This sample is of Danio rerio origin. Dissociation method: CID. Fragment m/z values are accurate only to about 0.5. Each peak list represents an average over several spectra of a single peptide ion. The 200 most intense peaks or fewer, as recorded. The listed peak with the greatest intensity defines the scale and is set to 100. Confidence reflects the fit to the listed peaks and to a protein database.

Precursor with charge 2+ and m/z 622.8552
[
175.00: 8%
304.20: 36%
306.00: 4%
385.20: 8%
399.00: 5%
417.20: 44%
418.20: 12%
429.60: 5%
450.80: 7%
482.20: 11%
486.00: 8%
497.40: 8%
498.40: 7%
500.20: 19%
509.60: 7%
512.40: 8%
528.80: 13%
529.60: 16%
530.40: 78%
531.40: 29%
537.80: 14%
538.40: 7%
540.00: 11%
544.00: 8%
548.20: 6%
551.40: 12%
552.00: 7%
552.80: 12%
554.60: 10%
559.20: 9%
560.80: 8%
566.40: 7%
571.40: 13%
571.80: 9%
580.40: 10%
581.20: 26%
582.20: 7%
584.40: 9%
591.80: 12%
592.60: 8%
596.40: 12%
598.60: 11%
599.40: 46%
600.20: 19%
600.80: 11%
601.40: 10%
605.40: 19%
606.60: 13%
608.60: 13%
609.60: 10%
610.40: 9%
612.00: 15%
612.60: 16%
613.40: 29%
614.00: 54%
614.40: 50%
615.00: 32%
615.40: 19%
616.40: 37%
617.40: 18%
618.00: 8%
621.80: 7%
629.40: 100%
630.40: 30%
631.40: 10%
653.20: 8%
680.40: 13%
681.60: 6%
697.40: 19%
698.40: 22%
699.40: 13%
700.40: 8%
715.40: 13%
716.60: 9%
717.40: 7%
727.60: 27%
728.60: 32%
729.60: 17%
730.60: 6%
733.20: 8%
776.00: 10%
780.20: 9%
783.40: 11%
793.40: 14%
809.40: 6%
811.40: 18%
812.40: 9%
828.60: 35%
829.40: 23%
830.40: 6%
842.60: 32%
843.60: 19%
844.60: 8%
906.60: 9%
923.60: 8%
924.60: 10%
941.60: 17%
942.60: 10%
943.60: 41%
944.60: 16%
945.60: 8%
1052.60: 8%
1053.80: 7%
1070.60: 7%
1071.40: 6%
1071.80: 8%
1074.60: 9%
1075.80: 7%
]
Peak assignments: {"304.20": "y2 +ER", "417.20": "y3 +L", "530.40": "y4 +L", "629.40": "y5 +V", "728.60": "y6 +V", "842.60": "y7 +N", "943.60": "y8 +T", "1074.60": "y9 +M", "566.40": "y10²⁺ +G", "616.40": "b6", "715.40": "b7 +V", "828.60": "b8 +L", "941.60": "b9 +L", "1070.60": "b10 +E", "512.40": "y4-H2O", "385.20": "b4-H2O", "697.40": "b7-H2O", "698.40": "b7-NH3", "923.60": "b9-H2O", "924.60": "b9-NH3", "1052.60": "b10-H2O", "614.00": "precursor-H2O²⁺", "418.20": "y3 M+1", "531.40": "y4 M+1", "617.40": "b6 M+1", "630.40": "y5 M+1", "729.60": "y6 M+1", "829.40": "b8 M+1", "843.60": "y7 M+1", "942.60": "b9 M+1", "944.60": "y8 M+1"}
Sequence: LGMTNVVLLER (confidence 0.99)
Formula: C54H97N15O16S | Theoretical neutral mass: 1243.6958 Da | Share of listed intensity explained: 47%